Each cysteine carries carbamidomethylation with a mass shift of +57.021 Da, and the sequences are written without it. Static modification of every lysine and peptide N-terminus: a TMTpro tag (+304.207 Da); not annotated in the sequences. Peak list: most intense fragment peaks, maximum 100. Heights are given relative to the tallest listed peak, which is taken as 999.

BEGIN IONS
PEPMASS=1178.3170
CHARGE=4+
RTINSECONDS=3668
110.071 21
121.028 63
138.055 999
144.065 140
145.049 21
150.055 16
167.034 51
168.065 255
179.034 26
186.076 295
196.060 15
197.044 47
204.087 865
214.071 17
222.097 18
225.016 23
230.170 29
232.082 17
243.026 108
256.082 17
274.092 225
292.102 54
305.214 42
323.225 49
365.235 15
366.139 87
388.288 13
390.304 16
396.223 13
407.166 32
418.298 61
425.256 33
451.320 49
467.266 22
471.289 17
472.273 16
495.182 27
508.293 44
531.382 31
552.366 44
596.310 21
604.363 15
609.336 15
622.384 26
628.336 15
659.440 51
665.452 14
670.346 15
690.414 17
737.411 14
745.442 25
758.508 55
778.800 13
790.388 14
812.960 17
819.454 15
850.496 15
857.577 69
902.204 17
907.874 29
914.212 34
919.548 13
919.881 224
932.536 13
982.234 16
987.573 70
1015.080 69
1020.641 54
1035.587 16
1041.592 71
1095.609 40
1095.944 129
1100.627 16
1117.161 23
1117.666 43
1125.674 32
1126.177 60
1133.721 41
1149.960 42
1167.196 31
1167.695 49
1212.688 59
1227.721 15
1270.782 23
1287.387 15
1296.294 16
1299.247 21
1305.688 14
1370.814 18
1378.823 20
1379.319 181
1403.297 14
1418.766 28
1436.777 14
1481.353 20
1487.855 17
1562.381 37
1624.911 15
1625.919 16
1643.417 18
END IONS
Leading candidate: unassigned
Precursor neutral mass: 4709.239 Da

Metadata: Species: Homo sapiens. Recorded for this sample: material: aortic valve leaflet; extract: guanidine HCl extract, glycopeptide enriched (HILIC-Z); multiplexed groups: control valve, noncalcified and calcified regions of diseased valve, pooled reference. The protease used was trypsin. Measured on Orbitrap Ascend (HCD).